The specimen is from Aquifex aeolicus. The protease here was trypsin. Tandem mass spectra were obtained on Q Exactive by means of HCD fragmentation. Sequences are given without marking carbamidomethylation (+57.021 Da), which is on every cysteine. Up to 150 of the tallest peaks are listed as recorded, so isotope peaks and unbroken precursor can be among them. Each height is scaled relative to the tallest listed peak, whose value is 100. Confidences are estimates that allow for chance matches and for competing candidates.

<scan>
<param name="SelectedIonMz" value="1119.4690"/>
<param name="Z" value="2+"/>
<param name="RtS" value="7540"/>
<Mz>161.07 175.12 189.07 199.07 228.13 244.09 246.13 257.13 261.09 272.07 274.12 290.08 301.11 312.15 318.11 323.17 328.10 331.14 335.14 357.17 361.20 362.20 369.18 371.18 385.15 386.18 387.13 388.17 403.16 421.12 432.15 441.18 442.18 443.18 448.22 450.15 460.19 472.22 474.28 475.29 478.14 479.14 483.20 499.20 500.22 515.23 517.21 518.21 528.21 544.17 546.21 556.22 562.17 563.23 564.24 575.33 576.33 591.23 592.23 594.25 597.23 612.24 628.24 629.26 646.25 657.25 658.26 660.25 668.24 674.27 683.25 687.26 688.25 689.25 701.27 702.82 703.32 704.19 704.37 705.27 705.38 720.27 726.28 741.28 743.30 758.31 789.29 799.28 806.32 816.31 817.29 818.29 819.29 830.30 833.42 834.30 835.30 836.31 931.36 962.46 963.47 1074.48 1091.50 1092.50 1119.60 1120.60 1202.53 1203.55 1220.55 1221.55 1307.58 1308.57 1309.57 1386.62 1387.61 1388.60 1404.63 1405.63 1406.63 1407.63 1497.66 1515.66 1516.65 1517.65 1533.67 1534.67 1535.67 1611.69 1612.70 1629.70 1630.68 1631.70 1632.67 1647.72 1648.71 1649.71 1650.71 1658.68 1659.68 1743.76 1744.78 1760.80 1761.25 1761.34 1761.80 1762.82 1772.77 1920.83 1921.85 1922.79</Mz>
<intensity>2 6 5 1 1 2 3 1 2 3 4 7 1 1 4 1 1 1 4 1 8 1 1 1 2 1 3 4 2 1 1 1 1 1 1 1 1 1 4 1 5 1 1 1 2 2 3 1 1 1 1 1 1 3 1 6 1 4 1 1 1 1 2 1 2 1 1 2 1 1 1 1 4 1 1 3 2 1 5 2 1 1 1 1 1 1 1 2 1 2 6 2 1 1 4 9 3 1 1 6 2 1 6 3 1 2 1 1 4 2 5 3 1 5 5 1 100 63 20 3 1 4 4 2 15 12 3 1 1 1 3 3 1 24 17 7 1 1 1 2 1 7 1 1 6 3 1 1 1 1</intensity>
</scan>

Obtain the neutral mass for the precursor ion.
A neutral mass of 2236.923 Da follows from (m/z − 1.00728) × 2.

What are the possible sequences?
GMECLNEPSEEEEETLWR (very strong, 99%)

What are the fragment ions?
161.07 a2; 175.12 y1; 189.07 b2; 228.13 int LN; 244.09 int NE; 246.13 int CL-CO; 261.09 int ME; 272.07 int EC-H2O; 274.12 int CL; 290.08 int EC; 318.11 b3; 357.17 int LNE; 361.20 y2; 362.20 y2 13C; 385.15 int ECL-H2O; 388.17 int CLN; 403.16 int ECL; 421.12 int MEC; 443.18 int EPSE; 450.15 a4; 474.28 y3; 475.29 y3 13C; 478.14 b4; 479.14 b4 13C; 517.21 int ECLN; 518.21 int ECLN 13C; 563.23 a5; 564.24 a5 13C; 575.33 y4; 576.33 y4 13C; 591.23 b5; 592.23 b5 13C; 687.26 b6-H2O; 688.25 b6-NH3; 689.25 b6-NH3 13C; 702.82 y11^2; 703.32 y11^2 13C; 704.37 y5; 705.27 b6; 705.38 y5 13C; 816.31 b7-H2O; 817.29 b7-NH3; 818.29 b7-NH3 13C; 819.29 b7-NH3 13C2; 833.42 y6; 931.36 b8; 962.46 y7; 963.47 y7 13C; 1074.48 y8-NH3; 1091.50 y8; 1092.50 y8 13C; 1202.53 y9-H2O; 1220.55 y9; 1221.55 y9 13C; 1307.58 y10; 1386.62 y11-H2O; 1404.63 y11; 1405.63 y11 13C; 1406.63 y11 13C2; 1407.63 y11 13C3; 1515.66 y12-H2O; 1533.67 y12; 1534.67 y12 13C; 1535.67 y12 13C2; 1629.70 y13-H2O; 1630.68 y13-NH3; 1631.70 y13-NH3 13C; 1647.72 y13; 1648.71 y13 13C; 1649.71 y13 13C2; 1650.71 y13 13C3; 1743.76 y14-NH3; 1760.80 y14; 1761.80 y14 13C; 1920.83 y15; 1921.85 y15 13C